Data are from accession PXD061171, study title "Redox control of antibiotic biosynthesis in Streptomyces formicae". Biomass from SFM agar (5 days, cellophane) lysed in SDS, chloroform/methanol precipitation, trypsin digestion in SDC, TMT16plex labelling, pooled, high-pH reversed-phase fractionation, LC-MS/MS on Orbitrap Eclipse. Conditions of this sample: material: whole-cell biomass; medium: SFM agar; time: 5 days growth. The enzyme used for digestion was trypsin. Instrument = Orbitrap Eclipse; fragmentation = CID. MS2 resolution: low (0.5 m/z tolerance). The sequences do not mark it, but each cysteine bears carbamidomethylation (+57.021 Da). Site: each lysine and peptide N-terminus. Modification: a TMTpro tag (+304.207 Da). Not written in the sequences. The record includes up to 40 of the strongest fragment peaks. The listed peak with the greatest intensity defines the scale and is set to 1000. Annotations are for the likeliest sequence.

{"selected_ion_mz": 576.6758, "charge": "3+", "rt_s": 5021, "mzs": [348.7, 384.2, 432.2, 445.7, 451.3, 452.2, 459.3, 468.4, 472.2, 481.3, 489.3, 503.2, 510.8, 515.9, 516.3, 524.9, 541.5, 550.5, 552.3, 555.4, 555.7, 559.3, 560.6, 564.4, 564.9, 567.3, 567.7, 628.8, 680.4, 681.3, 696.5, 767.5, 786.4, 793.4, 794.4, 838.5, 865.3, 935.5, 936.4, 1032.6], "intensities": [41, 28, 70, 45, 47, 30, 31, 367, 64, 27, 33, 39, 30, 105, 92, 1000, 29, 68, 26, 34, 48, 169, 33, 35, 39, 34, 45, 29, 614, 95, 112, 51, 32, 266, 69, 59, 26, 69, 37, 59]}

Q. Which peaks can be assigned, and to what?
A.
559.3	y5
696.5	y6 +H
348.7	y6^2
767.5	y7 +A
384.2	y7^2
838.5	y8 +A
935.5	y9 +P
468.4	y9^2
524.9	y10^2 +L
680.4	b3 +FID
793.4	b4 +L
481.3	b6^2 +PA
1032.6	b7 +A
628.8	b9^2 +HS
515.9	y10-18^2
681.3	b3 iso1
794.4	b4 iso1
936.4	y9 iso1

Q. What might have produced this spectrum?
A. FIDLPAAHSLALR, probability 99%

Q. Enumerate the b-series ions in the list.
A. b3, b4, b6, b7 and b9.

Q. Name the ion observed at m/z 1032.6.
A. It is b7 at m/z 1032.6: the first 7 residues (FIDLPAA), charge 1+.

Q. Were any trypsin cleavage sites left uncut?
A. No, none.

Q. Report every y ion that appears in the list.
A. y5, y6, y7, y8, y9 and y10.